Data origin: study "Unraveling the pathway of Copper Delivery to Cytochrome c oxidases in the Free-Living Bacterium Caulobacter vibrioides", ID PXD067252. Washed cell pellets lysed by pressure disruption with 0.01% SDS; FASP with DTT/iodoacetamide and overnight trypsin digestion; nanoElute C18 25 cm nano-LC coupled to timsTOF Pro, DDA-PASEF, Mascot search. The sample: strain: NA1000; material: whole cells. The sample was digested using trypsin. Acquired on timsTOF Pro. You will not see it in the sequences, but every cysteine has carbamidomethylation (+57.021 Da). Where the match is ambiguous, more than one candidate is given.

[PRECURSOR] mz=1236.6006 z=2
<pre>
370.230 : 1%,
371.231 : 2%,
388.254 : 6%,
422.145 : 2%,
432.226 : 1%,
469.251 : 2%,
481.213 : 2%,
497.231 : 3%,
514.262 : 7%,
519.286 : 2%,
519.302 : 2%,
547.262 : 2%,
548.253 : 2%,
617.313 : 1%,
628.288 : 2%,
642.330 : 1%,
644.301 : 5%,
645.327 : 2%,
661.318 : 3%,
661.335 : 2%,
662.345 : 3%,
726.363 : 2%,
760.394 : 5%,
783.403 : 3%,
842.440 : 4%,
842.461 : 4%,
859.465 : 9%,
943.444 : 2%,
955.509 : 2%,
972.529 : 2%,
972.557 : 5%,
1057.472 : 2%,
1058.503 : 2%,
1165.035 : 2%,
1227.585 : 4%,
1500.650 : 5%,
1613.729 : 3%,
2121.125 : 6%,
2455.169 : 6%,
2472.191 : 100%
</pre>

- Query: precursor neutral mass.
  2471.187 Da, where the mass equals 2 times (m/z − 1.00728).

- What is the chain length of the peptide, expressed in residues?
  21 amino acid residues.

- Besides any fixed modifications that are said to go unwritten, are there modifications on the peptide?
  Modifications to report: none.

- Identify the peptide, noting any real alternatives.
  TLNNAFVVIDEAQNCTYMQLK
Confidence: confident, 99%

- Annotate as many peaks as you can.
  y3-NH3 = 371.231, y3 = 388.254, NAFV internal = 432.226, b5-NH3 = 497.231, b5 = 514.262, y4 = 519.302, b6-NH3 = 644.301, b6 = 661.335, b7 = 760.394, y6 = 783.403, b8-NH3 = 842.440, b8 = 859.465, y7 = 943.444, b9-NH3 = 955.509, b9 = 972.557, y8 = 1057.472, prec-H2O++ = 1227.585, y12 = 1500.650, y13 = 1613.729, prec = 2472.191

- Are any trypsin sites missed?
  Count: 0.

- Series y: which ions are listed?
  y3, y4, y6, y7, y8, y12 and y13.

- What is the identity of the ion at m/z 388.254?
  The ion y3 accounts for m/z 388.254: the last 3 residues (QLK), charge 1+.